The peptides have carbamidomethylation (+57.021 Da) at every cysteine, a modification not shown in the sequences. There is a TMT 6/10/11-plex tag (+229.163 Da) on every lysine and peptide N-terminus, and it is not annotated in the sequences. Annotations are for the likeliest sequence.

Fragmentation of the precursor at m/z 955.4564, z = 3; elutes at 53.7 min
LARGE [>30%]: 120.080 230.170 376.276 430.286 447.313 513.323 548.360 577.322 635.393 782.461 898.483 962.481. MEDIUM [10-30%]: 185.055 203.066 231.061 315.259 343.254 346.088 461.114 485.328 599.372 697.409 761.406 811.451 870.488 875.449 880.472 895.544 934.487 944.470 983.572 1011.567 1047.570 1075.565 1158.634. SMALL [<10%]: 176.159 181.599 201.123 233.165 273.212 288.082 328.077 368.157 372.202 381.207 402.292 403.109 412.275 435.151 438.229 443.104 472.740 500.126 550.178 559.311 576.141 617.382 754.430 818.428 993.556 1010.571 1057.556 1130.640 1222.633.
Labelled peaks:
ion	m/z
y1 +K	376.276
y2 +A	447.313
y3 +T	548.360
y4 +S	635.393
y5 +F	782.461
y6 +L	895.544
y7 +D	1010.571
b1 +L	343.254
b2 +S	430.286
b3 +M(+15.99)	577.322
b5 +PS	761.406
b6 +G	818.428
b7 +G	875.449
b8 +S	962.481
b9 +L	1075.565
b10 +F	1222.633
y4-H2O	617.382
b2-H2O	412.275
b3-CH4SO	513.323
b3-H2O	559.311
b5-CH4SO	697.409
b6-CH4SO	754.430
b7-CH4SO	811.451
b8-CH4SO	898.483
b8-H2O	944.470
b9-CH4SO	1011.567
b9-H2O	1057.556
b10-CH4SO	1158.634
a1	315.259
a2	402.292
a8	934.487
a9	1047.570
internal SL	201.123
internal DD-CO	203.066
internal DD	231.061
internal GDD	288.082
internal DDD	346.088
internal GDDD	403.109
internal FGDD	435.151
internal DDDD	461.114
imm. F	120.080
tag ion	230.170
Possible identities:
- LSM(+15.99)PSGGSLFGDDDDDDLFSTAK (almost certain, 99%)
Modifications: oxidation on M3 | Molecular formula: C117[13C]8H192N26[15N]2O46S | Error: -0.1 ppm | Matched intensity: 84% | Bonds covered: 16 of 22 | Measured neutral mass: 2863.347 Da | Residues the ladder does not order: P4-S5, G11-D16

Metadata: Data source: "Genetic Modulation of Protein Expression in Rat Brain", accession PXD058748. Species: Rattus norvegicus. Conditions of this sample: material: whole brain. Cleaved with trypsin. Instrument = Orbitrap Fusion; fragmentation = HCD.